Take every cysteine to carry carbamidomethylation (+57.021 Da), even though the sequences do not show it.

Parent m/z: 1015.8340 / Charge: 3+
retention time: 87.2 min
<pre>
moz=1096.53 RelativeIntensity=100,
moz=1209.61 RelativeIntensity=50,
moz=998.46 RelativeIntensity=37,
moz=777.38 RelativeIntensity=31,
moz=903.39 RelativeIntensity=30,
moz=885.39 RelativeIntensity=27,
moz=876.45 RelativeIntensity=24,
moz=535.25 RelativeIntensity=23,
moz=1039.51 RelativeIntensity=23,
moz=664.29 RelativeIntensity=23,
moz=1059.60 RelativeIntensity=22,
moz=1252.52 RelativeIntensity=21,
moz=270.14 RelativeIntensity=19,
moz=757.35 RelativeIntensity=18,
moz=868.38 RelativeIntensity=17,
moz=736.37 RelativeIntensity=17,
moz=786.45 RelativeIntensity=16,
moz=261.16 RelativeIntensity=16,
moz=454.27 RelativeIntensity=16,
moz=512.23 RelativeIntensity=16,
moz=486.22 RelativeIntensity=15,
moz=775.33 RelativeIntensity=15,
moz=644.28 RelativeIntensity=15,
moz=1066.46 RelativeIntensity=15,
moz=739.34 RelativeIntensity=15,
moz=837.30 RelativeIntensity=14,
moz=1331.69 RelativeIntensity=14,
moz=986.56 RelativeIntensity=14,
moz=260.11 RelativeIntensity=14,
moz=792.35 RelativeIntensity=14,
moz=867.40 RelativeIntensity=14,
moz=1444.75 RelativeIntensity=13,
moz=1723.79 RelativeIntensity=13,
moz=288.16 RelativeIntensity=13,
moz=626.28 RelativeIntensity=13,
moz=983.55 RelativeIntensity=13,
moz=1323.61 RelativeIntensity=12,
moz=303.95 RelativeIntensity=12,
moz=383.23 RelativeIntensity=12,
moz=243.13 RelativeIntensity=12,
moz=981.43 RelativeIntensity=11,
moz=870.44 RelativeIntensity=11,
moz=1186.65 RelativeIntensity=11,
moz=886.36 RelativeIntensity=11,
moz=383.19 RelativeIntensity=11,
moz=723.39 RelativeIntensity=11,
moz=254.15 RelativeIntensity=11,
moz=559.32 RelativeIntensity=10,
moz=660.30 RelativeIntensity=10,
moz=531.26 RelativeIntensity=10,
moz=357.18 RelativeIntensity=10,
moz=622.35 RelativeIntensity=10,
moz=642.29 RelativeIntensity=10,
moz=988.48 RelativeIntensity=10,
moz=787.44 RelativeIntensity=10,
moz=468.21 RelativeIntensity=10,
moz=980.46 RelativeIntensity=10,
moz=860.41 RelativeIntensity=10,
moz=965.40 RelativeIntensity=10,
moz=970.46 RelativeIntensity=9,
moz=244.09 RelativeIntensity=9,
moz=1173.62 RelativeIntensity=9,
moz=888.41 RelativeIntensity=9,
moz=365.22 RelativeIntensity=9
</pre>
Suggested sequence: SISLAWTKPMYDGGTDIIGYVLEMQEK
Chance of being right: 0.90
Elemental formula: C137H213N31O43S2
Calculated monoisotopic mass: 3044.4875 Da
Bond coverage: 9 of 26
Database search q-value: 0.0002
Protein match: Titin (Ttn, A2ASS6)
Position in protein: 31146-31172
Measured neutral mass: 3044.480 Da
Stretches of unproven order: S1-S3, L4-D16, M24-K27
Fragment assignments: {"b3-H2O": 270.14, "b3": 288.16, "b4-H2O": 383.23, "b5-H2O": 454.27, "y4": 535.25, "y5": 664.29, "y6": 777.38, "y7": 876.45, "y8": 1039.51, "y9": 1096.53, "y10": 1209.61, "b16": 1723.79}

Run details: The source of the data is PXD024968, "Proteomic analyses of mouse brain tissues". The analysed material came from Mus musculus. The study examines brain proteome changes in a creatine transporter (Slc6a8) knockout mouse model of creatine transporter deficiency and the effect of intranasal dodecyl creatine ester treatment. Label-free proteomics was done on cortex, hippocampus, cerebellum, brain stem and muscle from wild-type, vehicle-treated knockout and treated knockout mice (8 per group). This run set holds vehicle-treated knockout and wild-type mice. Proteolysis: trypsin. Setup: Q Exactive HF, HCD.